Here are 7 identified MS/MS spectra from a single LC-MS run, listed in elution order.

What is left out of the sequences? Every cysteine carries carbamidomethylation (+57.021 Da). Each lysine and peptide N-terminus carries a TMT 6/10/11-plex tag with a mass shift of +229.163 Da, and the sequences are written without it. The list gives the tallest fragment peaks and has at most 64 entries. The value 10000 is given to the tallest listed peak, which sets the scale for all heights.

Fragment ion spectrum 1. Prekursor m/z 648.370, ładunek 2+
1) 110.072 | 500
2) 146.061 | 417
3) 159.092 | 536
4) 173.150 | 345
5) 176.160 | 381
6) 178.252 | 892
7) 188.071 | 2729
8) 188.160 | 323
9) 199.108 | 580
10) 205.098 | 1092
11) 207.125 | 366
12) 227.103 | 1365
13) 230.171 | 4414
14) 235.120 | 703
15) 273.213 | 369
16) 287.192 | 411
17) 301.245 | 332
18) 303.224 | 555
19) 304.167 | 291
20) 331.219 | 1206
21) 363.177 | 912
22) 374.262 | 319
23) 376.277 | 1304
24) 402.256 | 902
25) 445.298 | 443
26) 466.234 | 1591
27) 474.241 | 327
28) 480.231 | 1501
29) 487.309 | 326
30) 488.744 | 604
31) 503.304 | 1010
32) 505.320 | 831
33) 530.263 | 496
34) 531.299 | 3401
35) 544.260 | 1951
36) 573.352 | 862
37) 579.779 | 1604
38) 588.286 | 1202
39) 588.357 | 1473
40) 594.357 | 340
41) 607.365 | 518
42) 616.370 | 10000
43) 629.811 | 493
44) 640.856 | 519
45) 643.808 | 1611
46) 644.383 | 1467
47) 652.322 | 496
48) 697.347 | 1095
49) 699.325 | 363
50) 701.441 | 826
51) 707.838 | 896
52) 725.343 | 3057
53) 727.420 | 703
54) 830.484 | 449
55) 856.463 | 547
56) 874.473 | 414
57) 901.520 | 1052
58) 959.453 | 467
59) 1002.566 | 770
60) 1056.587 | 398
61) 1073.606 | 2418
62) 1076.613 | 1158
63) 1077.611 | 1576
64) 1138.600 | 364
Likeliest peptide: TAEIM[+15.9949]EK
Posterior probability: 99%
Peak identities: prec-64^2 at 616.37 | intact tag at 230.17 | b3 at 531.30 | y3-64 at 588.36 | b4 at 644.38 | y1 at 376.28 | b1 at 331.22 | y6-64 at 901.52 | a3 at 503.30 | b2 at 402.26 | y2 at 505.32 | y4-64 at 701.44 | b5-64 at 727.42 | a1 at 303.22 | b6-64 at 856.46 | y5-64 at 830.48 | y2-18 at 487.31 | a2 at 374.26

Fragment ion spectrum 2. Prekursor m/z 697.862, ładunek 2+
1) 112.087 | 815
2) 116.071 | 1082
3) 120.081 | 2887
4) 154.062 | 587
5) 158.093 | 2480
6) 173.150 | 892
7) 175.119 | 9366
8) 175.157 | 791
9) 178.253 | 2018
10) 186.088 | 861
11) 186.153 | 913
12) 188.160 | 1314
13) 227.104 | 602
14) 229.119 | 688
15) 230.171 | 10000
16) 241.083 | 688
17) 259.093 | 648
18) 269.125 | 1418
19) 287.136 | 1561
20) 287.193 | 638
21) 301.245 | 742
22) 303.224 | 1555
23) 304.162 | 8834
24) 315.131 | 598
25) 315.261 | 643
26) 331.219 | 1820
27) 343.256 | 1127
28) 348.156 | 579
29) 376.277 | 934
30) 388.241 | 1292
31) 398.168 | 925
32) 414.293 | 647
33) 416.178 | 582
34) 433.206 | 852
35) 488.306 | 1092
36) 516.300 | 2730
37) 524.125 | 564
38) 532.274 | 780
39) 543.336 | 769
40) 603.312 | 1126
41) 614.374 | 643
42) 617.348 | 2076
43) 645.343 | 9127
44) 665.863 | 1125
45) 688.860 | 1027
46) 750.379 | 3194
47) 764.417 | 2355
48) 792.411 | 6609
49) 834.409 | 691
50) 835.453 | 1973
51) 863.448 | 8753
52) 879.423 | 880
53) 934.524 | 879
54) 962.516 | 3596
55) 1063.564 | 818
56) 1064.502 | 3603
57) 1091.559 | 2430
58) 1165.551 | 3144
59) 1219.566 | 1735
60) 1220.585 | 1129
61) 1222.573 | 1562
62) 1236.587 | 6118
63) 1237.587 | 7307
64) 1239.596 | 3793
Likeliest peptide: TGQEFAVEER
Posterior probability: 99%
Peak identities: intact tag at 230.17 | y1 at 175.12 | b4 at 645.34 | y2 at 304.16 | b6 at 863.45 | b5 at 792.41 | y9 at 1064.50 | b7 at 962.52 | y6 at 750.38 | immonium F at 120.08 | b3 at 516.30 | y1-17 at 158.09 | b8 at 1091.56 | a5 at 764.42 | a4 at 617.35 | a6 at 835.45 | b1 at 331.22 | y2-17 at 287.14 | a1 at 303.22 | b2 at 388.24 | y5 at 603.31 | a3 at 488.31 | prec-18^2 at 688.86 | y7 at 879.42 | a7 at 934.52 | GQ internal at 186.09 | y3 at 433.21 | a8 at 1063.56 | immonium R-17 at 112.09 | y4 at 532.27 | EE-18 internal at 241.08 | VE internal at 229.12 | EE internal at 259.09 | GQE internal at 315.13 | y3-17 at 416.18 | EFA internal at 348.16

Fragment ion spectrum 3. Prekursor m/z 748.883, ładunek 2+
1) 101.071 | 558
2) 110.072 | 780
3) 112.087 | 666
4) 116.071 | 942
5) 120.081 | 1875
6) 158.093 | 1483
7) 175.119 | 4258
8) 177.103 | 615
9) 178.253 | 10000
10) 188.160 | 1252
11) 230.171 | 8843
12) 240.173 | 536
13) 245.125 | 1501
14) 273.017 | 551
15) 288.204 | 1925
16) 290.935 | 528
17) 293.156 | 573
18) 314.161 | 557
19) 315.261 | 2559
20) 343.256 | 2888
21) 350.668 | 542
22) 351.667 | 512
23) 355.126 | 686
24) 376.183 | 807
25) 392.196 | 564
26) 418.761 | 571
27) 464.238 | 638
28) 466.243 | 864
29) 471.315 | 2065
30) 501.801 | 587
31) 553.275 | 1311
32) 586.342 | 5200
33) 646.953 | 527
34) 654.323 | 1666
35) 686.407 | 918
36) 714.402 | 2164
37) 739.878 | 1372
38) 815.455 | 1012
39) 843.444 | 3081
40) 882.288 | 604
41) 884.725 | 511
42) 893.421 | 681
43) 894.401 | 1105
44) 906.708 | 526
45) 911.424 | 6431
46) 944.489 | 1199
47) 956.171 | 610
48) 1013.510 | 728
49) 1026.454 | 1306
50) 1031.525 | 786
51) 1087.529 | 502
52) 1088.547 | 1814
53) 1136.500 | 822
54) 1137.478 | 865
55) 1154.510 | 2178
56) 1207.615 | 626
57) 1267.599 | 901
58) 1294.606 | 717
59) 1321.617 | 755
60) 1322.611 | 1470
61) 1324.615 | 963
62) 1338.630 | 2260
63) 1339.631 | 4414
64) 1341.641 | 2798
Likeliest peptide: LQDQETSGFSR
Posterior probability: 99%
Peak identities: intact tag at 230.17 | y8 at 911.42 | b3 at 586.34 | y1 at 175.12 | b5 at 843.44 | b1 at 343.26 | a1 at 315.26 | y10 at 1154.51 | b4 at 714.40 | b2 at 471.32 | immonium F at 120.08 | b8 at 1088.55 | y6 at 654.32 | y2-17 at 245.13 | y1-17 at 158.09 | prec-18^2 at 739.88 | y5 at 553.28 | y9 at 1026.45 | b6 at 944.49 | y8-17 at 894.40 | a5 at 815.46 | a4 at 686.41 | y10-17 at 1137.48 | y4 at 466.24 | y10-18 at 1136.50 | b7 at 1031.53 | b7-18 at 1013.51 | y8-18 at 893.42 | immonium R-17 at 112.09 | y3-17 at 392.20 | immonium Q at 101.07

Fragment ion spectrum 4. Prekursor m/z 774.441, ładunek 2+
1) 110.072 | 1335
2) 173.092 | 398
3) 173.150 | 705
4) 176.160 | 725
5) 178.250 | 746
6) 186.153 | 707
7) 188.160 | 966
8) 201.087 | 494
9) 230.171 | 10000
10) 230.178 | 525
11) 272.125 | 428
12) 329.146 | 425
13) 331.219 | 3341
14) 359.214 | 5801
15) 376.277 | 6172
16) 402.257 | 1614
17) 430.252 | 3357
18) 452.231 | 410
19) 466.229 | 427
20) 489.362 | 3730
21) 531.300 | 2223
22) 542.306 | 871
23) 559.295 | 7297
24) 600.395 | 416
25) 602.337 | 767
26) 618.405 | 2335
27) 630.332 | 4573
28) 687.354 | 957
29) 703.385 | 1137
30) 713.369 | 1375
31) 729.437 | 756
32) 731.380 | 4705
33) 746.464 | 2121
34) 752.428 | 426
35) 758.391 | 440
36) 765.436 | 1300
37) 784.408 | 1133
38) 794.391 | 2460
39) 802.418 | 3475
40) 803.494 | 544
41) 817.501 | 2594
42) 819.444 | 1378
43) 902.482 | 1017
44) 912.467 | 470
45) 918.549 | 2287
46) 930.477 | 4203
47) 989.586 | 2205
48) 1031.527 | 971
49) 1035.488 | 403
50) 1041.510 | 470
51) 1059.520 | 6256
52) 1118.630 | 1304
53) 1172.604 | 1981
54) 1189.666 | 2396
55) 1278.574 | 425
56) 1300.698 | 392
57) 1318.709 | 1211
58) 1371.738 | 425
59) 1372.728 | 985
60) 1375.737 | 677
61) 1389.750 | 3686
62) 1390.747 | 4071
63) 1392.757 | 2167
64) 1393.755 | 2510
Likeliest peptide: EAEATAQEIK
Posterior probability: 99%
Peak identities: intact tag at 230.17 | b3 at 559.30 | b8 at 1059.52 | y1 at 376.28 | b1 at 359.21 | b5 at 731.38 | b4 at 630.33 | b7 at 930.48 | y2 at 489.36 | b6 at 802.42 | b2 at 430.25 | a1 at 331.22 | y5 at 817.50 | y9 at 1189.67 | y3 at 618.41 | y6 at 918.55 | a3 at 531.30 | y7 at 989.59 | y4 at 746.46 | b9 at 1172.60 | a2 at 402.26 | b5-18 at 713.37 | y8 at 1118.63 | prec-18^2 at 765.44 | a5 at 703.39 | b6-18 at 784.41 | a7 at 902.48 | a8 at 1031.53 | a4 at 602.34 | y4-17 at 729.44 | AE internal at 201.09 | b7-18 at 912.47 | b8-18 at 1041.51 | AEA internal at 272.13 | AQE internal at 329.15 | y3-18 at 600.40 | AT internal at 173.09

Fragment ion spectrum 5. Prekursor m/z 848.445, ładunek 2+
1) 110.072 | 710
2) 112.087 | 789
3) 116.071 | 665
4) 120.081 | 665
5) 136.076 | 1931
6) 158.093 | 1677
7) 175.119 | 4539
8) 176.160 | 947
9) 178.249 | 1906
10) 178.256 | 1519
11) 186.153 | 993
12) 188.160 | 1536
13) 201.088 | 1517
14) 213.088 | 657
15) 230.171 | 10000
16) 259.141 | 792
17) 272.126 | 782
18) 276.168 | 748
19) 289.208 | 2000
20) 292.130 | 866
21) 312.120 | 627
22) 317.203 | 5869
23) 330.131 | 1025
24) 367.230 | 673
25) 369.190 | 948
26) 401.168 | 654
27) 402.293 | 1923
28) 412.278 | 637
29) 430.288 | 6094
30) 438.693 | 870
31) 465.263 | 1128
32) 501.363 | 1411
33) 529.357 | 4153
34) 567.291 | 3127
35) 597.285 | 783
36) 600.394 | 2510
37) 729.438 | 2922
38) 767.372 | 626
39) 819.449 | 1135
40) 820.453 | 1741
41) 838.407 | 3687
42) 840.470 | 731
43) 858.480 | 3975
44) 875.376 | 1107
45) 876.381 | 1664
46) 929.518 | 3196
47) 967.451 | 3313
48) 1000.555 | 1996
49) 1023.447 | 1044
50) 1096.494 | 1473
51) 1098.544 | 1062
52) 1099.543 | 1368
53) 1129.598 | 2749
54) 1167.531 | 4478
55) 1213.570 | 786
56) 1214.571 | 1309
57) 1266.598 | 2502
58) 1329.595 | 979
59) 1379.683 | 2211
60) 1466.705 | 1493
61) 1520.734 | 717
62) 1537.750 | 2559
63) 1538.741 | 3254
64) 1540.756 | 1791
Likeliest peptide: SLVAEEAAEYQTR
Posterior probability: 99%
Peak identities: intact tag at 230.17 | b2 at 430.29 | b1 at 317.20 | y1 at 175.12 | y10 at 1167.53 | b3 at 529.36 | b6 at 858.48 | y7 at 838.41 | y8 at 967.45 | b7 at 929.52 | y4 at 567.29 | b5 at 729.44 | b9 at 1129.60 | b4 at 600.39 | y11 at 1266.60 | y12 at 1379.68 | a1 at 289.21 | b8 at 1000.56 | immonium Y at 136.08 | a2 at 402.29 | y1-17 at 158.09 | AE internal at 201.09 | y9 at 1096.49 | a3 at 501.36 | AEE internal at 330.13 | YQ internal at 292.13 | y2-17 at 259.14 | immonium R-17 at 112.09 | EAA internal at 272.13 | y2 at 276.17 | b6-18 at 840.47 | AEEA internal at 401.17 | b2-18 at 412.28 | AEE-18 internal at 312.12 | y6 at 767.37

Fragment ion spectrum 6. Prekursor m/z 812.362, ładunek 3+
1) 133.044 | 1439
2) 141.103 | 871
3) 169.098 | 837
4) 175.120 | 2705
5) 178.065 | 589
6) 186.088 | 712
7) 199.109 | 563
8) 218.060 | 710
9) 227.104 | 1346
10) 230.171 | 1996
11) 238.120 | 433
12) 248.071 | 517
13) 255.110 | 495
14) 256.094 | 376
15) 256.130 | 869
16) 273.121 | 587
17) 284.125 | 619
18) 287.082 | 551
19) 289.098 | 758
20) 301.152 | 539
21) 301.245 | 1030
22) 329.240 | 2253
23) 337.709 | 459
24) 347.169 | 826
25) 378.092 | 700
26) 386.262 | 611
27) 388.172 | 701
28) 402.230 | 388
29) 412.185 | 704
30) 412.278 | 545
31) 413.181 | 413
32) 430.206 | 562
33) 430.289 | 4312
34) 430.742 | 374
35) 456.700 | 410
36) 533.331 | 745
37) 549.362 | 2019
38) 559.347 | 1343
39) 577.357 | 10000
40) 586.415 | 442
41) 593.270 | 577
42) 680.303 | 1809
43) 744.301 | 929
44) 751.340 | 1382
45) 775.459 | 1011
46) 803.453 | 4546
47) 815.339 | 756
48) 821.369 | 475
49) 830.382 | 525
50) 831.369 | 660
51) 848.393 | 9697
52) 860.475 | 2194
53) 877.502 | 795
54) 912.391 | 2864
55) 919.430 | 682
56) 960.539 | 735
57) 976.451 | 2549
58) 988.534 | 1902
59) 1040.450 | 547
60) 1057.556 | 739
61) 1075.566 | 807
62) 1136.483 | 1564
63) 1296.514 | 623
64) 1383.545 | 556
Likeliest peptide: VTFPEGQSCCGAPASYM[+15.9949]GDR
Posterior probability: 99%
Peak identities: b3 at 577.36 | y8-64 at 848.39 | b5 at 803.45 | b2 at 430.29 | y8 at 912.39 | y1 at 175.12 | y10-64 at 976.45 | b1 at 329.24 | b6 at 860.48 | a3 at 549.36 | intact tag at 230.17 | b7 at 988.53 | y6-64 at 680.30 | y11-64 at 1136.48 | immonium C(cam) at 133.04 | y7-64 at 751.34 | PE internal at 227.10 | b3-18 at 559.35 | a1 at 301.25 | a5 at 775.46 | y6 at 744.30 | AP-28 internal at 141.10 | PAS internal at 256.13 | AP internal at 169.10 | y3 at 347.17 | b8 at 1075.57 | CGA internal at 289.10 | y7 at 815.34 | b8-18 at 1057.56 | a7 at 960.54 | GQ internal at 186.09 | CG internal at 218.06 | PEGQ internal at 412.19 | CCG internal at 378.09 | y9-64 at 919.43 | y12-64 at 1296.51 | PEG internal at 284.13 | y2-17 at 273.12 | y5-64 at 593.27 | PE-28 internal at 199.11 | y4-64 at 430.21 | y13-64 at 1383.55 | y10 at 1040.45 | b2-18 at 412.28 | SC internal at 248.07 | PAS-18 internal at 238.12 | y8^2 at 456.70

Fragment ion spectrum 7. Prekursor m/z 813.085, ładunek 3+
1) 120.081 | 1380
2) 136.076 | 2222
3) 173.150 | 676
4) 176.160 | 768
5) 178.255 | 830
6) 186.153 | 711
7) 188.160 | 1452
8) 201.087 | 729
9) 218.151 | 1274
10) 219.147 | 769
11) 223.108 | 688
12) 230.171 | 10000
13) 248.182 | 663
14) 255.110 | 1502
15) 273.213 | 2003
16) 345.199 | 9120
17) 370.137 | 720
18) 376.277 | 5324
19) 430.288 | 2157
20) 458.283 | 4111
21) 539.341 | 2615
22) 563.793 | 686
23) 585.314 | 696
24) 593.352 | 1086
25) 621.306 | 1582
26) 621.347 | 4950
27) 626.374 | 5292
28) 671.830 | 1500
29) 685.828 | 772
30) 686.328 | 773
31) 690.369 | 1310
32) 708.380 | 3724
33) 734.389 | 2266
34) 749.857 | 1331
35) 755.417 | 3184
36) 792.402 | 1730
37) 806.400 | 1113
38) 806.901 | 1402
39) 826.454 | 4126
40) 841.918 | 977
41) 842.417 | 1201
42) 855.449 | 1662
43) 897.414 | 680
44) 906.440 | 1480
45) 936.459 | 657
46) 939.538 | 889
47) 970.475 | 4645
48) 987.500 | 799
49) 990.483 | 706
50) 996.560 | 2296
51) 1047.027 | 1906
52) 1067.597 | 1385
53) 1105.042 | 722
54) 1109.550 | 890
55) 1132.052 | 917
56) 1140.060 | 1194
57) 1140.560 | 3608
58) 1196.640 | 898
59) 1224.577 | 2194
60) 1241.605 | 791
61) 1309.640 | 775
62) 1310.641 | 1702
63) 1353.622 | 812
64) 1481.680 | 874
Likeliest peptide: DLYSFDRDEAGLAESYK
Posterior probability: 99%
Peak identities: intact tag at 230.17 | b1 at 345.20 | y1 at 376.28 | y3 at 626.37 | b3 at 621.35 | b6 at 970.48 | y5 at 826.45 | b2 at 458.28 | b4 at 708.38 | y4 at 755.42 | y2 at 539.34 | y7 at 996.56 | y11^2 at 734.39 | immonium Y at 136.08 | b8-17 at 1224.58 | a2 at 430.29 | y16^2 at 1047.03 | b5 at 855.45 | b8^2 at 621.31 | b14^2 at 906.44 | b12^2 M+1 at 806.90 | y8 at 1067.60 | immonium F at 120.08 | b11^2 at 749.86 | b4-18 at 690.37 | b13^2 M+1 at 842.42 | b12^2 at 806.40 | a3 at 593.35 | b13^2 at 841.92 | y9 at 1196.64 | b7-17 at 1109.55 | y6 at 939.54 | b11-17 at 1481.68 | b9-17 at 1353.62 | b8 at 1241.61 | b9^2 M+1 at 686.33 | b9^2 at 685.83 | EA internal at 201.09 | y15^2 at 990.48 | b7^2 at 563.79

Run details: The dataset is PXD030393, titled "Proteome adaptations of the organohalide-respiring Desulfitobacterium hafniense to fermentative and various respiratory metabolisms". In terms of species, the sample is from Desulfitobacterium hafniense DCB-2. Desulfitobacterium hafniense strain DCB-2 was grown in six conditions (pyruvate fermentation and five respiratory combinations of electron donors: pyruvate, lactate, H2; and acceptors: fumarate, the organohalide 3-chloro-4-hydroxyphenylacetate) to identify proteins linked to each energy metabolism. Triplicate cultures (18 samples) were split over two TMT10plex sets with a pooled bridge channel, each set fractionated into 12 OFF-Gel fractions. Sample conditions: strain: DCB-2; material: cells; extract: OFF-Gel peptide fraction; fraction: 01. Proteolytic enzyme: trypsin. Recorded with HCD fragmentation (instrument: Orbitrap Fusion Lumos).